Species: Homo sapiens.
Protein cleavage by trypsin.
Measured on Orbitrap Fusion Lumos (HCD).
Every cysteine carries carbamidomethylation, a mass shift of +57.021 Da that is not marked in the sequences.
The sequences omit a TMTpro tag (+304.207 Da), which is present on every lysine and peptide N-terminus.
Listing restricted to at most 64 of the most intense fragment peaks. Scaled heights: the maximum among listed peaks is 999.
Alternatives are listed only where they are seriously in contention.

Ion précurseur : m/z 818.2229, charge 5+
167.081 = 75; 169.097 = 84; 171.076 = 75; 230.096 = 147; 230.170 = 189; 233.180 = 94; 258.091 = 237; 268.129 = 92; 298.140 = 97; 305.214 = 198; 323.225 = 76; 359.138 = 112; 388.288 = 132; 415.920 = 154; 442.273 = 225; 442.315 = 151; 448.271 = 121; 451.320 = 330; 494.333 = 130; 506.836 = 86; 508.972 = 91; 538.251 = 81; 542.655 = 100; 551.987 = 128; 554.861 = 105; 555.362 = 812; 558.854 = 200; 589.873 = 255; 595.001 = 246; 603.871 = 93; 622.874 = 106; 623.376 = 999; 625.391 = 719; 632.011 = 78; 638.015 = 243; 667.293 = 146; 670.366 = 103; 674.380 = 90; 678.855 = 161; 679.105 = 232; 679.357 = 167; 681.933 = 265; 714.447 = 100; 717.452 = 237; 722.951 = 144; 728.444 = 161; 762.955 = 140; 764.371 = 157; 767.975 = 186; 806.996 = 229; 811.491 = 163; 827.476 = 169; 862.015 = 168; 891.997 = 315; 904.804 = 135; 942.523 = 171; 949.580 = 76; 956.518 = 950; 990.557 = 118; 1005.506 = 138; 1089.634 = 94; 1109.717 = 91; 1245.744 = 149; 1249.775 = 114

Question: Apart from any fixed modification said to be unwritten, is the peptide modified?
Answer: Yep: phosphorylation on S8 and phosphorylation on S20.

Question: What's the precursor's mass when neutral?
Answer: It is 4086.078 Da, since (m/z − 1.00728) × 5 gives that value.

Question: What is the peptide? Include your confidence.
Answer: HIKEEPLS[+79.9663]EEEPCTSTAIAS[+79.9663]PEKK (confident)

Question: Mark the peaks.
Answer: 623.376 b5++; 956.518 b11-H3PO4++; 555.362 b2; 625.391 y6-H3PO4++; 451.320 y1; 891.997 b10-H3PO4++; 681.933 y7-H3PO4++; 589.873 y5-H3PO4++; 258.091 internal-PC; 717.452 y8-H3PO4++; 442.273 b1; 558.854 b4++; 305.214 intact tag; 767.975 y9-H3PO4++; 827.476 b9-H3PO4++; 862.015 y11-H3PO4++; 811.491 y10-H3PO4++; 728.444 b7++; 415.920 b5+++; 442.315 y2++; 1245.744 b5; 230.096 internal-PC-CO; 762.955 b8-H3PO4++; 1005.506 b11++; 494.333 b3++; 448.271 b6+++; 990.557 y13-H3PO4++; 1249.775 y6-H3PO4; 359.138 internal-PCT; 1109.717 y4; 674.380 y6++; 506.836 y3++

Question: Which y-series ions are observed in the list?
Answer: y1, y2, y3, y4 and y6.

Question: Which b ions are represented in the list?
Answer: b1, b2, b3, b4, b5, b6, b7 and b11.

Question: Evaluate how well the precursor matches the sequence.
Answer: Calculated m/z 818.2229 implies an error of 0.0 ppm.

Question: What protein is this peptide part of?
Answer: Nucleolar protein 58 (NOP58, Q9Y2X3), residues 495 to 518.